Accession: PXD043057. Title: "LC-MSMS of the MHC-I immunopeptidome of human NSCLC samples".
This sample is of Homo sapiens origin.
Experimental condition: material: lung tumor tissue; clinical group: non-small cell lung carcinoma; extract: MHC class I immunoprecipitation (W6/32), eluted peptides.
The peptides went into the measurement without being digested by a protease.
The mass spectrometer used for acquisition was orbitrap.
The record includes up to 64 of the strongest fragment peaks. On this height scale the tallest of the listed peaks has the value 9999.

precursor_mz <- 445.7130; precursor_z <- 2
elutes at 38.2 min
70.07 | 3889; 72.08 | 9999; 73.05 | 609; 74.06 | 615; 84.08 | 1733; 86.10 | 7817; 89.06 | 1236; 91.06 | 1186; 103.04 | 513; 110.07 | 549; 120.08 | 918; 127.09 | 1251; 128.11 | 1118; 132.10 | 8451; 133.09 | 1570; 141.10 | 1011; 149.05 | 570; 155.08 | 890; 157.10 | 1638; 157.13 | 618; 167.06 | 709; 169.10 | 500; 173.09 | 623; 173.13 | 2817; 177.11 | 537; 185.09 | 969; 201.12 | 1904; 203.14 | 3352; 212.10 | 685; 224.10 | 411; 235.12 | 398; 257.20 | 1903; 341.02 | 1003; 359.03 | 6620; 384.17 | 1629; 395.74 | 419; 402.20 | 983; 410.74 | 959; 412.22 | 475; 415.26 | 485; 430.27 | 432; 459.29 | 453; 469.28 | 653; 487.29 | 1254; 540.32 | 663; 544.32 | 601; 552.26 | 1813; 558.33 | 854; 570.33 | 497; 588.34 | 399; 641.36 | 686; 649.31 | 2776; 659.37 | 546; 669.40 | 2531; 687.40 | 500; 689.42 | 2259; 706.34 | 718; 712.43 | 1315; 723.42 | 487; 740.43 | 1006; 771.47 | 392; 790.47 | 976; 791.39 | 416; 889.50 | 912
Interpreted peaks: {"70.07": "immonium P", "110.07": "immonium H", "157.10": "a(2)", "185.09": "b(2)", "224.10": "b(3)-H2O", "384.17": "y(3)", "402.20": "y(8)++", "552.26": "y(5)", "649.31": "y(6)", "706.34": "y(7)"}
Possible peptides:
* SPGPPAPHM (99%)
Mods: none; Elemental formula: C39H59N11O11S; Calculated mass: 889.4116 Da; Mass error: -0.2 ppm; Explained intensity: 16%; Cleavages seen: 5 of 8; Source protein: Tubulin epsilon and delta complex protein 1 (TEDC1, Q86SX3); Protein positions: 149-157; Organism: Homo sapiens; Neutral mass: 889.411 Da; Order taken from the database: P5-A6, P7-M9
Probable co-eluting peptide: VTKTVGTAL/2 at m/z 445.27, with y(1) 132.10, b(2) 201.12, y(2) 203.14, b(4) 430.27, b(7) 687.40, y(7) 689.42, y(8) 790.47